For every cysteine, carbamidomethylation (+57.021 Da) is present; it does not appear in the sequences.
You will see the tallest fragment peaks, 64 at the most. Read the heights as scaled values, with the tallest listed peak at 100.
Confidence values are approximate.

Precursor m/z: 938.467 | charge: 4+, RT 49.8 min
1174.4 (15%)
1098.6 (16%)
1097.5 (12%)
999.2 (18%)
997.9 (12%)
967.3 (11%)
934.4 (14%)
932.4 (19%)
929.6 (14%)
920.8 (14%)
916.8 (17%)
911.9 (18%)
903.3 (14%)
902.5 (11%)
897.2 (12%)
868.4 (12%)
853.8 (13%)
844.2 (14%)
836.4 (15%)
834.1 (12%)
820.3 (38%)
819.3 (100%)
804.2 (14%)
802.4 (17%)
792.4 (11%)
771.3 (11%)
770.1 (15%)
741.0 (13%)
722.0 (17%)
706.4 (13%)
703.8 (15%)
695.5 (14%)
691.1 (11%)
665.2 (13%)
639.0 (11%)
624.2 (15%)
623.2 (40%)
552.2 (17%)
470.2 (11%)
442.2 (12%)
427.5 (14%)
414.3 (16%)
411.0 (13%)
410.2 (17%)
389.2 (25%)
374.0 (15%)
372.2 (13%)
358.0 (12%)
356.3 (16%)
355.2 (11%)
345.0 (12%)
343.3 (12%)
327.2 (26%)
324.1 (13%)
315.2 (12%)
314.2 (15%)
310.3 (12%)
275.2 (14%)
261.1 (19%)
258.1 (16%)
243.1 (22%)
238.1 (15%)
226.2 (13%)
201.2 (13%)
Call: APSAWNLQHWHFTVFHSDESKAELLPVAYNQK (fairly high)
PTMs: none; Formula: C174H248N46O48; Monoisotopic mass: 3749.8379 Da; Intensity explained: 33%; Backbone bonds with an ion: 10 of 31; Organism: Bacillus subtilis; Measured neutral mass: 3749.839 Da; Order taken from the database: A1-A4, W5-Q8, H9-F15, H16-A22, E23-L24, P26-V27, Q31-K32
Matched peaks:
1174.4 (15%) (y(10))
1098.6 (16%) (none)
1097.5 (12%) (none)
999.2 (18%) (none)
997.9 (12%) (none)
967.3 (11%) (none)
934.4 (14%) (none)
932.4 (19%) (y(8))
929.6 (14%) (none)
920.8 (14%) (none)
916.8 (17%) (none)
911.9 (18%) (b(15)(2+))
903.3 (14%) (none)
902.5 (11%) (none)
897.2 (12%) (none)
868.4 (12%) (b(8))
853.8 (13%) (none)
844.2 (14%) (none)
836.4 (15%) (none)
834.1 (12%) (none)
820.3 (38%) (y(7) iso1)
819.3 (100%) (y(7))
804.2 (14%) (none)
802.4 (17%) (none)
792.4 (11%) (none)
771.3 (11%) (none)
770.1 (15%) (none)
741.0 (13%) (none)
722.0 (17%) (none)
706.4 (13%) (none)
703.8 (15%) (none)
695.5 (14%) (none)
691.1 (11%) (none)
665.2 (13%) (none)
639.0 (11%) (none)
624.2 (15%) (y(5) iso1)
623.2 (40%) (y(5))
552.2 (17%) (y(4))
470.2 (11%) (none)
442.2 (12%) (none)
427.5 (14%) (none)
414.3 (16%) (none)
411.0 (13%) (none)
410.2 (17%) (none)
389.2 (25%) (y(3))
374.0 (15%) (none)
372.2 (13%) (none)
358.0 (12%) (none)
356.3 (16%) (none)
355.2 (11%) (none)
345.0 (12%) (none)
343.3 (12%) (none)
327.2 (26%) (b(4))
324.1 (13%) (none)
315.2 (12%) (none)
314.2 (15%) (none)
310.3 (12%) (none)
275.2 (14%) (y(2))
261.1 (19%) (none)
258.1 (16%) (none)
243.1 (22%) (none)
238.1 (15%) (b(3)-18)
226.2 (13%) (none)
201.2 (13%) (none)

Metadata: The biological material was derived from Bacillus subtilis subsp. subtilis NCIB 3610 = ATCC 6051 = DSM 10. Proteins were proteolysed with trypsin. Fragmentation was carried out by HCD. Fragment masses are of low resolution, good to about 0.5 m/z.